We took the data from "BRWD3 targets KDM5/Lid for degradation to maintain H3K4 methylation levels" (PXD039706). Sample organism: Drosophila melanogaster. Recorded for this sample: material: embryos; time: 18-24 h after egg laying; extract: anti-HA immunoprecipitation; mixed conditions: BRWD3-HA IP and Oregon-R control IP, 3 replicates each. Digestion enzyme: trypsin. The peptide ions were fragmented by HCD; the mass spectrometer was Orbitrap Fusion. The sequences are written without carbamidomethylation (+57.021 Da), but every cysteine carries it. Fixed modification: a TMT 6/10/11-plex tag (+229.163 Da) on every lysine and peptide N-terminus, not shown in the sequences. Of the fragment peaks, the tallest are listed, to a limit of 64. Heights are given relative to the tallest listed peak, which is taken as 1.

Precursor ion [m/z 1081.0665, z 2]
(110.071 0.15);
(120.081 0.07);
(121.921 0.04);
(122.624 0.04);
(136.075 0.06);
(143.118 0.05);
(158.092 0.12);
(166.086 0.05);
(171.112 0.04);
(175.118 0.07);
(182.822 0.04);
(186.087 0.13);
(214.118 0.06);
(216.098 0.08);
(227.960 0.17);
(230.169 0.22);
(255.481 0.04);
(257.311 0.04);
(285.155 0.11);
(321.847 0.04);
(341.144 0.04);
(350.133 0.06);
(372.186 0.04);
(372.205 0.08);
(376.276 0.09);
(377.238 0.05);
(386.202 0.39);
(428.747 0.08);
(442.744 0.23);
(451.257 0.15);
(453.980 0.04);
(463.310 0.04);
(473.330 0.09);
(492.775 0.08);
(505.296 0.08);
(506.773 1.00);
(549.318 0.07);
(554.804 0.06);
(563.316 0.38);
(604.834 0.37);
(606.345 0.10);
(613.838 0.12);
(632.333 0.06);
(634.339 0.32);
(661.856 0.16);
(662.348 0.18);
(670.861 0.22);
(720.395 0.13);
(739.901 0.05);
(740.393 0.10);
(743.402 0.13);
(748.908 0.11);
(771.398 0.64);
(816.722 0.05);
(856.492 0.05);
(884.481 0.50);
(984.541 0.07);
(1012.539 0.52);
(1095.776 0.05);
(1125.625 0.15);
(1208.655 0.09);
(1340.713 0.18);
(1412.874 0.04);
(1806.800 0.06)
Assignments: 166.09 = y1 | 377.24 = b1 | 505.30 = b2 | 634.34 = b3 | 771.40 = b4 | 884.48 = b5 | 1012.54 = b6 | 1125.63 = b7 | 613.84 = b8++ | 1340.71 = b9 | 670.86 = b9++ | 720.40 = b10++ | 748.91 = b11++ | 350.13 = y3-NH3 | 1208.66 = b8-H2O | 604.83 = b8-H2O++ | 661.86 = b9-H2O++ | 662.35 = b9-NH3++ | 739.90 = b11-H2O++ | 740.39 = b11-NH3++ | 606.35 = a3 | 743.40 = a4 | 856.49 = a5 | 984.54 = a6 | 143.12 = int. GI-CO | 158.09 = int. NA-CO | 171.11 = int. GI | 186.09 = int. NA | 214.12 = int. NV | 216.10 = int. TN | 285.16 = int. GIN | 372.19 = int. TNVG | 110.07 = imm. H | 120.08 = imm. F | 230.17 = tag ion
Top candidate: FQEHLQLTNVGINANSF
Conf.: firm
Could also be: -
Modified residues: only the fixed ones; Error: +0.8 ppm; Explained intensity: 60%; Backbone bonds with an ion: 12 of 16; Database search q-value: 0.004; Protein: Clathrin heavy chain (Chc, P29742); Residues: 9-25; Cleavage: one end was not made by the enzyme; Order taken from the database: I12-S16